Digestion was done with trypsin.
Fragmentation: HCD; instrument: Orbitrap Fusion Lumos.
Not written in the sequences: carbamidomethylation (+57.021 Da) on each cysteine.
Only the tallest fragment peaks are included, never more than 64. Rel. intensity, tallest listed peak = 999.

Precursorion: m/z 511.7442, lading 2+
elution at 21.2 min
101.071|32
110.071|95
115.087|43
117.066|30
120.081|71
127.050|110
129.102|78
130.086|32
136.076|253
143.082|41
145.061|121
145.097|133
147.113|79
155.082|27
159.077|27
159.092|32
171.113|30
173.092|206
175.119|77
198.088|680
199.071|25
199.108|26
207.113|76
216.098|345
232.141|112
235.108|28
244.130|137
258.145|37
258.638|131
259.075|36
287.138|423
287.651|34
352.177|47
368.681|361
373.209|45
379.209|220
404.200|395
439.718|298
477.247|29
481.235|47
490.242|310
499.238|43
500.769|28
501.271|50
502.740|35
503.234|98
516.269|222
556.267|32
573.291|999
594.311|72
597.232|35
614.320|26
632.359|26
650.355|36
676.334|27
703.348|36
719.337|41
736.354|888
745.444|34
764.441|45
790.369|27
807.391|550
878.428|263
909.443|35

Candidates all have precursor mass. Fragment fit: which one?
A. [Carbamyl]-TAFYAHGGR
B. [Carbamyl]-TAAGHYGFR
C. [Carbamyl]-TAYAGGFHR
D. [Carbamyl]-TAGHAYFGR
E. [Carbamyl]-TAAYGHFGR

E, which is [Carbamyl]-TAAYGHFGR. How many b and y ions match? 8 for A, 11 for B, 10 for C, 9 for D and 15 for E.

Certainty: 0.90
Matched peaks: 175.119 = y1, 232.141 = y2, 379.209 = y3, 516.269 = y4, 258.638 = y4^2+, 573.291 = y5, 736.354 = y6, 368.681 = y6^2+, 807.391 = y7, 404.200 = y7^2+, 878.428 = y8, 439.718 = y8^2+, 145.061 = b1, 216.098 = b2, 287.138 = b3, 499.238 = y4-NH3, 556.267 = y5-NH3, 790.369 = y7-NH3, 198.088 = b2-H2O, 117.066 = a1, 502.740 = precursor-H2O^2+, 503.234 = precursor-NH3^2+, 115.087 = int. AA-CO, 143.082 = int. AA, 207.113 = int. AY-CO, 235.108 = int. AY, 110.071 = imm. H, 120.081 = imm. F, 136.076 = imm. Y